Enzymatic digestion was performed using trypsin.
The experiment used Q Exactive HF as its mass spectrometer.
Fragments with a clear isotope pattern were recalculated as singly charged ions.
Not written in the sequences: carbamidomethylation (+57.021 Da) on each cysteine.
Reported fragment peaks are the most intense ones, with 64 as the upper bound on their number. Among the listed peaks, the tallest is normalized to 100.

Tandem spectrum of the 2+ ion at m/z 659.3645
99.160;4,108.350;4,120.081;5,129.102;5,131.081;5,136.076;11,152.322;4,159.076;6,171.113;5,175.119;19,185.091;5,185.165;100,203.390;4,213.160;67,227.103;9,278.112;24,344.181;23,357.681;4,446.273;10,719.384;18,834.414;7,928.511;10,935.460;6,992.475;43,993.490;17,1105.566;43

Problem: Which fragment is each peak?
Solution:
m/z 175.119: y1 +R
m/z 446.273: y4 +ATV
m/z 719.384: y6 +CL
m/z 834.414: y7 +D
m/z 935.460: y8 +T
m/z 992.475: y9 +G
m/z 1105.566: y10 +L
m/z 213.160: b2 +LV
m/z 185.165: a2
m/z 131.081: int GT-CO
m/z 159.076: int GT
m/z 171.113: int LG

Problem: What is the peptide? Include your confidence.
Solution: LVLGTDCLATVR
Confidence in the match: confident, 99%

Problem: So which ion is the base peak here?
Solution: m/z 185.165 is assigned as a2, that is, the first 2 residues (LV), charge 1+, minus CO.

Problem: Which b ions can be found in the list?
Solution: b2.